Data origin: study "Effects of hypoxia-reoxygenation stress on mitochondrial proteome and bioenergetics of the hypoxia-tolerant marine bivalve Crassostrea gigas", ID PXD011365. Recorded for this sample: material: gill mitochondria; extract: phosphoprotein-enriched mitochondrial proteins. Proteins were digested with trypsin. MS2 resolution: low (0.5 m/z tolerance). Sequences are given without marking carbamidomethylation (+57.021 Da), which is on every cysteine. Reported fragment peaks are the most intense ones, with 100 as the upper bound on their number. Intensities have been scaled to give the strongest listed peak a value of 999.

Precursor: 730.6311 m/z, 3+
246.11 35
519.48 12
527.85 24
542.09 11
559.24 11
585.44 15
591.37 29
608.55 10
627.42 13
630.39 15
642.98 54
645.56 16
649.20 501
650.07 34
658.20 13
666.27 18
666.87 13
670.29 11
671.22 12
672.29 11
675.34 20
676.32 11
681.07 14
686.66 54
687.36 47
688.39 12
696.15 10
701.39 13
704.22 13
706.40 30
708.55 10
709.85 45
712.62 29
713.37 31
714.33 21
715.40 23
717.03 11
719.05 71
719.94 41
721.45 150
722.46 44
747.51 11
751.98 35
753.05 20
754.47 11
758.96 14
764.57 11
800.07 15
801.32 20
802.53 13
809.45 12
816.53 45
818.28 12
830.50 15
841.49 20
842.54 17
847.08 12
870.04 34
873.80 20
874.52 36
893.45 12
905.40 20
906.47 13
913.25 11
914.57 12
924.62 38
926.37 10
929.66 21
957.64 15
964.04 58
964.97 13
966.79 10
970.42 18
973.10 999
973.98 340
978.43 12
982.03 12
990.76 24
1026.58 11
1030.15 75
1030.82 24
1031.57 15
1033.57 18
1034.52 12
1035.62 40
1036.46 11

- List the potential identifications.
  MNPTDEMSDDQKEYEAMR - 99%

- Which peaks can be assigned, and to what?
  527.85,y(8)^2+
751.98,y(12)^2+
816.53,y(13)^2+
924.62,y(15)^2+
973.10,y(16)^2+
649.20,y(16)^3+
1030.15,y(17)^2+
246.11,b(2)
801.32,b(7)-18